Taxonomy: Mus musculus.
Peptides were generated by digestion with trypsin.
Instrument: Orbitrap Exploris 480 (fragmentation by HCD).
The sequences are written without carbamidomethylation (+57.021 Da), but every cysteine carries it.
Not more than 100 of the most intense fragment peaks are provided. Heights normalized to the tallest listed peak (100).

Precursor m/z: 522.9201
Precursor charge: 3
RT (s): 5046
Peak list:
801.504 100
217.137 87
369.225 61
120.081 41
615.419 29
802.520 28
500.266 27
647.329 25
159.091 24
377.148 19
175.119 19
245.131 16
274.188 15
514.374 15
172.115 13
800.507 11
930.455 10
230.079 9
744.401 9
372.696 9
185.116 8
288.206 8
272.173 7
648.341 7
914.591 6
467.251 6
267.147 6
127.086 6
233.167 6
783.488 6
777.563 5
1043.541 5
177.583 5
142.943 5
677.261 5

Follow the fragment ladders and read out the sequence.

At charge 3+, a precursor m/z of 522.9201 gives a neutral mass of 1565.738 Da.

y series (read from the C-terminus; start 19.018, water plus a proton):
y1 175.119: +156.101 = R
y2 272.173: +97.054 = P
y3 369.225: +97.052 = P
y4 500.266: +131.041 = M
y5 647.329: +147.063 = F
y6 744.401: +97.072 = P
y8 930.455: +186.054 = tentatively A + D, or E + G, order unknown
y9 1043.541: +113.086 = L/I
From the end of the y ladder to the whole peptide (MH+): 523.20 = a gap, not read here

We read the b series from the N-terminus, starting from a proton (1.007):
b2 230.079: +229.072 = tentatively D + N, order unknown
b3 377.148: +147.069 = F

Given the precursor mass, the b ion at 377.148 and the y ion at 1043.541 break bonds that are 147.06 apart: F

That gives [229.072 Da]FFL[186.054 Da]PFMPPR; these steps do not settle the rest. L is written for L/I.

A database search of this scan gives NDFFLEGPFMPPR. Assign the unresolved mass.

Gap 229.072 -> ND (229.070)
Gap 186.054 -> EG (186.064)
Peptide mass: 1565.734 Da (calculated).

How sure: 99%
Peak labels:
m/z 175.119: y1
m/z 272.173: y2
m/z 369.225: y3
m/z 185.116: y3++
m/z 500.266: y4
m/z 647.329: y5
m/z 744.401: y6
m/z 372.696: y6++
m/z 930.455: y8
m/z 1043.541: y9
m/z 230.079: b2
m/z 377.148: b3
m/z 120.081: immonium F